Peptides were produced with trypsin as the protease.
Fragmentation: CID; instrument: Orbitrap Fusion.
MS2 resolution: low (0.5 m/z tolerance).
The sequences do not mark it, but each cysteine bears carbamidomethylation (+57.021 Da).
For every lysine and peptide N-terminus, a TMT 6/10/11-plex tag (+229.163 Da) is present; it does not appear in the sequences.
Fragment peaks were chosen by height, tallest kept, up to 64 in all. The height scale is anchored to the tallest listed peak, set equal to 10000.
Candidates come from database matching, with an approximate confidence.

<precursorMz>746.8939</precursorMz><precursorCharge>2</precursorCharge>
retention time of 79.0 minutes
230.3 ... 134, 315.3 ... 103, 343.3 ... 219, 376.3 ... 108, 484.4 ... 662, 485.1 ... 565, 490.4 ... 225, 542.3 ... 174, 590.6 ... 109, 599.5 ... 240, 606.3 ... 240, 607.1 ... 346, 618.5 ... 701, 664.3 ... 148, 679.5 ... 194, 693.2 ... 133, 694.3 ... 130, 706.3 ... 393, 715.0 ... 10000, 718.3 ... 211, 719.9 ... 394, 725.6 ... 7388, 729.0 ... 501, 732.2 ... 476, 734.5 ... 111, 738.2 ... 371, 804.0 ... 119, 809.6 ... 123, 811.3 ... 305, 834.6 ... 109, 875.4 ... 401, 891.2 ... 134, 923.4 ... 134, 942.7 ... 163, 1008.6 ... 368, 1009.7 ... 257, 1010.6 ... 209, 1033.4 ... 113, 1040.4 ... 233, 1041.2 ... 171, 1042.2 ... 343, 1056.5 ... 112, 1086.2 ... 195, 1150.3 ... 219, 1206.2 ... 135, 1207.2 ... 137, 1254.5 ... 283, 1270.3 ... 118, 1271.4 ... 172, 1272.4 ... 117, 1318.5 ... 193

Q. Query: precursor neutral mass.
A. 1491.773 Da [(m/z − 1.00728) × 2].

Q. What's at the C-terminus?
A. Arginine, i.e. R.

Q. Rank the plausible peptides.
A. LFQPNLNM(+15.99)DR
Probability correct: 0.99
Alternative assignments: nothing close

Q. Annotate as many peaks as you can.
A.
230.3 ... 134 [n/a], 315.3 ... 103 [n/a], 343.3 ... 219 [b1], 376.3 ... 108 [n/a], 484.4 ... 662 [n/a], 485.1 ... 565 [n/a], 490.4 ... 225 [b2], 542.3 ... 174 [n/a], 590.6 ... 109 [n/a], 599.5 ... 240 [n/a], 606.3 ... 240 [n/a], 607.1 ... 346 [n/a], 618.5 ... 701 [b3], 664.3 ... 148 [n/a], 679.5 ... 194 [n/a], 693.2 ... 133 [n/a], 694.3 ... 130 [n/a], 706.3 ... 393 [n/a], 715.0 ... 10000 [n/a], 718.3 ... 211 [n/a], 719.9 ... 394 [n/a], 725.6 ... 7388 [n/a], 729.0 ... 501 [n/a], 732.2 ... 476 [n/a], 734.5 ... 111 [n/a], 738.2 ... 371 [n/a], 804.0 ... 119 [n/a], 809.6 ... 123 [n/a], 811.3 ... 305 [b5-H2O], 834.6 ... 109 [n/a], 875.4 ... 401 [y7], 891.2 ... 134 [n/a], 923.4 ... 134 [n/a], 942.7 ... 163 [n/a], 1008.6 ... 368 [n/a], 1009.7 ... 257 [n/a], 1010.6 ... 209 [n/a], 1033.4 ... 113 [n/a], 1040.4 ... 233 [n/a], 1041.2 ... 171 [n/a], 1042.2 ... 343 [n/a], 1056.5 ... 112 [n/a], 1086.2 ... 195 [n/a], 1150.3 ... 219 [n/a], 1206.2 ... 135 [n/a], 1207.2 ... 137 [n/a], 1254.5 ... 283 [n/a], 1270.3 ... 118 [n/a], 1271.4 ... 172 [n/a], 1272.4 ... 117 [n/a], 1318.5 ... 193 [n/a]

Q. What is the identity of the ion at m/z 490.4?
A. At m/z 490.4: b2, corresponding to the first 2 residues (LF), charge 1+.

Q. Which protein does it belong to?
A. Branched-chain-amino-acid aminotransferase, cytosolic (BCAT1, P54687), residues 110 to 119.

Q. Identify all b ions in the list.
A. b1, b2 and b3.